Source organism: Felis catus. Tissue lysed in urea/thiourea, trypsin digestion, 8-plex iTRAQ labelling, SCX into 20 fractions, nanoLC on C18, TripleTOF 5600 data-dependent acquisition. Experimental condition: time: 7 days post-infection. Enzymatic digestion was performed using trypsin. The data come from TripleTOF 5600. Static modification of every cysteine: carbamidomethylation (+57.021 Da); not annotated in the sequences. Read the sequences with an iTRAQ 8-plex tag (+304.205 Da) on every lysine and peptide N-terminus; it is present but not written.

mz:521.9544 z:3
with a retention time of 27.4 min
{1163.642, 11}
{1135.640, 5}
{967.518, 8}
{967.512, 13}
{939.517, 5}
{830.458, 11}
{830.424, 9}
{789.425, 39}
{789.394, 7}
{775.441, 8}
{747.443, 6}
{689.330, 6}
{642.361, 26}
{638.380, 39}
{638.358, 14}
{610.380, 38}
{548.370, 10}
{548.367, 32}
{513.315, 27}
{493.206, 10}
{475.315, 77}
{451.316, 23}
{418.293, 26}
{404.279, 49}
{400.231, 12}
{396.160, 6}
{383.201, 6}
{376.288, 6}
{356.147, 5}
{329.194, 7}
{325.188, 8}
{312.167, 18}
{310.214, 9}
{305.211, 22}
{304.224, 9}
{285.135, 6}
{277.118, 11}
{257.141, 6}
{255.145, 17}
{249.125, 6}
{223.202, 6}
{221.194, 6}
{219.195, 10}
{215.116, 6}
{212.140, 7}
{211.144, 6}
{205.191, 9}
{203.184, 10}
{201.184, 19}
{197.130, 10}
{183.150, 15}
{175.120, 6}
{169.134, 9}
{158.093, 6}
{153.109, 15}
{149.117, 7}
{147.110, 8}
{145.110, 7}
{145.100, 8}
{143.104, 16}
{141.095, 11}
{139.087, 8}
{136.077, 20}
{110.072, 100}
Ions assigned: 175.120: y1, 329.194: y3, 400.231: y4, 513.315: y5, 642.361: y6, 789.425: y7, 418.293: b1, 475.315: b2, 638.380: b3, 775.441: b4, 158.093: y1-NH3, 255.145: y2-NH3, 312.167: y3-NH3, 383.201: y4-NH3, 610.380: a3, 747.443: a4, 249.125: int. FE-CO, 257.141: int. HF-CO, 277.118: int. FE, 285.135: int. HF, 110.072: Imm-H, 136.077: Imm-Y, 305.211: whole tag
Putative IDs:
1. LGYHFELAGPR [high]
PTMs: only the fixed ones | Monoisotopic mass: 1562.8512 Da | Error: -6.3 ppm | Matched intensity: 54% | Cleavages seen: 9 of 10 | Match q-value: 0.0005 | Source protein: WH2 domain-containing protein (LMOD1, A0ABI7W838) | Species: Felis catus